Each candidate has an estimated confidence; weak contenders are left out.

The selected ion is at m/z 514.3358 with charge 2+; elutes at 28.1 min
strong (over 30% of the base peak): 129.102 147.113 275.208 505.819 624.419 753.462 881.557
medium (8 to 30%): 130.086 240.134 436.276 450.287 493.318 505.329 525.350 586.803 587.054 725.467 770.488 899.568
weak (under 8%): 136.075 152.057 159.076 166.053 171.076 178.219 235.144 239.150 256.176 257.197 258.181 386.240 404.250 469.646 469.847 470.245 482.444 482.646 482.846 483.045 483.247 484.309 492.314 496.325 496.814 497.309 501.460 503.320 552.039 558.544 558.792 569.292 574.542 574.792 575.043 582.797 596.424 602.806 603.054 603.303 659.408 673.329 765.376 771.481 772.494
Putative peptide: VRLGVVEKK, 99%
Elemental formula: C46H86N14O12 | Calculated monoisotopic mass: 1026.6550 Da | Error: +2.0 ppm | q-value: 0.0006
Annotated peaks: 147.113 y(1), 275.208 y(2), 404.250 y(3), 503.320 y(4), 659.408 y(6), 772.494 y(7), 256.176 b(2), 525.350 b(5), 624.419 b(6), 753.462 b(7), 881.557 b(8), 129.102 y(1)-H2O, 130.086 y(1)-NH3, 257.197 y(2)-H2O, 258.181 y(2)-NH3, 386.240 y(3)-H2O, 239.150 b(2)-NH3, 596.424 a(6), 725.467 a(7), 505.329 precursor-H2O^2, 505.819 precursor-NH3^2

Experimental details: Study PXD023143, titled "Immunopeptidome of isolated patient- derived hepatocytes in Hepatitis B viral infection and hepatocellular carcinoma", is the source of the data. Biological source: Homo sapiens. Sample conditions: extract: HLA-I bound peptides (immunoprecipitation). The analysis was done without digesting the sample with a protease. Setup: Orbitrap Fusion Lumos, HCD.